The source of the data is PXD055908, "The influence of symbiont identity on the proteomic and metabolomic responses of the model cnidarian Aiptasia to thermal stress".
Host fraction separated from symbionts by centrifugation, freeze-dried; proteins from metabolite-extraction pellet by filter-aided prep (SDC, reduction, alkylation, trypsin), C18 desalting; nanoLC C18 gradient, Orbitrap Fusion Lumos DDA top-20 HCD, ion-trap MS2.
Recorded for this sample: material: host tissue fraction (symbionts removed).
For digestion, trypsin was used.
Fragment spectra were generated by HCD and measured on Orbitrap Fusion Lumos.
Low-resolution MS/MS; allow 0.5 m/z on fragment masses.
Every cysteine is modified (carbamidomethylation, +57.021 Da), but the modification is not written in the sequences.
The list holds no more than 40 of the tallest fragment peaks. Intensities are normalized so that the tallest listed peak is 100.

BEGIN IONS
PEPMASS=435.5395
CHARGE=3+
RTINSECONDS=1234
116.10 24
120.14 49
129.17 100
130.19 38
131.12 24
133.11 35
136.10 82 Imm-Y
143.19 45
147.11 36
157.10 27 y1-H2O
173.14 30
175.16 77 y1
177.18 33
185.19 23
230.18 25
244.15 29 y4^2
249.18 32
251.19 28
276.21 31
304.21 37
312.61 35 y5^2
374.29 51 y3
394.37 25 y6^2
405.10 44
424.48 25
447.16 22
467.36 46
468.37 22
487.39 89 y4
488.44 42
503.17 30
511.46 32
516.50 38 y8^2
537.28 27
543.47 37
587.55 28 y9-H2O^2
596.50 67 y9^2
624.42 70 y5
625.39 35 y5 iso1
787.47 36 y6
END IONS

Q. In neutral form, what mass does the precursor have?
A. 1303.597 Da. Working: subtract the proton mass 1.00728 from the m/z, then multiply by 3.

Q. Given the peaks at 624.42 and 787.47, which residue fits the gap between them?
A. The gap comes to 163.05. The residue that fits is tyrosine (Y), residue mass 163.06.

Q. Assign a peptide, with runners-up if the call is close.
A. ICDEYHIQAR
Confidence: near certain

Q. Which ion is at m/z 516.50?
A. The peak at m/z 516.50 comes from y8^2, that is, the last 8 residues (DEYHIQAR), charge 2+.

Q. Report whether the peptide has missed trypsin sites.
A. Missed sites: 0.

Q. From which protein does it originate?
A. Arginine kinase (A0A913Y1U4), residues 361 to 370.